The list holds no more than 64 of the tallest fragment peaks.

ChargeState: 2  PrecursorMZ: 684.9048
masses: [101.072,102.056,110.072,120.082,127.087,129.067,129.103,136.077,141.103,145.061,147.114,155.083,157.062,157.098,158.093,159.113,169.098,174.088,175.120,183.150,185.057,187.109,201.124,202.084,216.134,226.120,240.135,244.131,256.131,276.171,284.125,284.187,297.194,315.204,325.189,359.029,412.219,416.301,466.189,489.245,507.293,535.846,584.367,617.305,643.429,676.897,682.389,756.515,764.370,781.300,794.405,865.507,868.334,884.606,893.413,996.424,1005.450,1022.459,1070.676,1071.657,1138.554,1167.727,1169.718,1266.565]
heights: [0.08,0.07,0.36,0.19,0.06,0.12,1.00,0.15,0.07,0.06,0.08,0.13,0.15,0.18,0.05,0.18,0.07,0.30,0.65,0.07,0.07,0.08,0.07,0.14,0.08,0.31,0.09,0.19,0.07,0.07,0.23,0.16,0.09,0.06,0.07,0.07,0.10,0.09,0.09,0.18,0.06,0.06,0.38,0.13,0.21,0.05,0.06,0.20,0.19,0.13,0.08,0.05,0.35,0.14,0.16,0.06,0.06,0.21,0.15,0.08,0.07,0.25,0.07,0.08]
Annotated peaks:
m/z 102.056: imm. E
m/z 158.093: y1-NH3
m/z 174.088: a2
m/z 175.120: y1
m/z 185.057: b2-NH3
m/z 202.084: b2
m/z 284.125: int PGE
m/z 412.219: int PGEK
m/z 416.301: y3
m/z 535.846: y9 2+
m/z 584.367: y10 2+
m/z 643.429: y5
m/z 756.515: y6
m/z 884.606: y7
m/z 1070.676: y9
m/z 1167.727: y10
Leading candidate: NSPGEKINLLKR (almost certain, 99%)
Calculated mass: 1367.7885 Da
Explained intensity: 32%
From protein: Interferon-inducible double-stranded RNA-dependent protein kinase activator A (Prkra, Q9WTX2)
Residues: 220-231
Neutral mass: 1367.795 Da

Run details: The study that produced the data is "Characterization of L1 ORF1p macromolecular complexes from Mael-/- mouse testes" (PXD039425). The sample material stems from Mus musculus. Experimental condition: strain: C57BL/6; material: testis extract; genotype: Mael knockout; time: 3 months of age; treatment: anti-ORF1p immunoprecipitation; rnase treatment: none. The digesting enzyme was trypsin. The peptide ions were fragmented by HCD; the mass spectrometer was Q Exactive.